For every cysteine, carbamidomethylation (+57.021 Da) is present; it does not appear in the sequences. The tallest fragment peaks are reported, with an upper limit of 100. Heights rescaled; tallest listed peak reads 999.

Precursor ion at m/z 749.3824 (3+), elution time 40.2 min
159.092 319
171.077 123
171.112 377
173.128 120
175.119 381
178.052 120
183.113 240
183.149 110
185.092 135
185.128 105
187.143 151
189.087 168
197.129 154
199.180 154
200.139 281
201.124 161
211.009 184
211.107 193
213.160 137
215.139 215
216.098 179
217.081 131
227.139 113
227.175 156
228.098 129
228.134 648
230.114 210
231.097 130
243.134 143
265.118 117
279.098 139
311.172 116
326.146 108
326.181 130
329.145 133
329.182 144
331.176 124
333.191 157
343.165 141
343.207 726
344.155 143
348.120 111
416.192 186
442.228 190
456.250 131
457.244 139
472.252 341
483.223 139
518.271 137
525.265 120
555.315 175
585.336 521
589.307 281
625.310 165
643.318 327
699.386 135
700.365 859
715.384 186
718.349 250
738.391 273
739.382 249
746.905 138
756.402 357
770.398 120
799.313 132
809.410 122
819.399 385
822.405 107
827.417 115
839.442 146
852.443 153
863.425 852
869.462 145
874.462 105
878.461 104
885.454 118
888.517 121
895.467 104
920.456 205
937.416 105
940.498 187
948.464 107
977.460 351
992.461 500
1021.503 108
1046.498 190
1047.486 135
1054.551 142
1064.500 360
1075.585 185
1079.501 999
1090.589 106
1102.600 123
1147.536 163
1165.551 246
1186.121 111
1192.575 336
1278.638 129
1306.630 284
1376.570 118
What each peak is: y1 = 175.119, y3 = 343.207, y4 = 472.252, y5 = 585.336, y6 = 700.365, y7 = 863.425, y8 = 992.461, y9 = 1079.501, y10 = 1192.575, y11 = 1306.630, b2 = 171.112, b5 = 456.250, b6 = 555.315, b9 = 827.417, b10 = 940.498, b11 = 1054.551, y3-NH3 = 326.181, b9-H2O = 809.410, internal TNL-H2O = 311.172, internal DGVG = 329.145, internal TNL = 329.182
Hits:
1. AVIDGVGTNLNLSEYDLEPAR | 99%
Chemical formula: C97H156N26O35
Mass error: +1.2 ppm
Backbone bonds with an ion: 14 of 20
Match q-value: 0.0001
Measured neutral mass: 2245.125 Da
Order taken from the database: A1-V2, I3-G5, G7-N9, P19-A20

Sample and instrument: Sample species: Nicotiana benthamiana. Sample details: material: leaf; treatment: biotin labelling; extract: streptavidin enrichment of biotinylated proteins. The sample was digested using trypsin. Note that the data were acquired on Q Exactive with HCD fragmentation.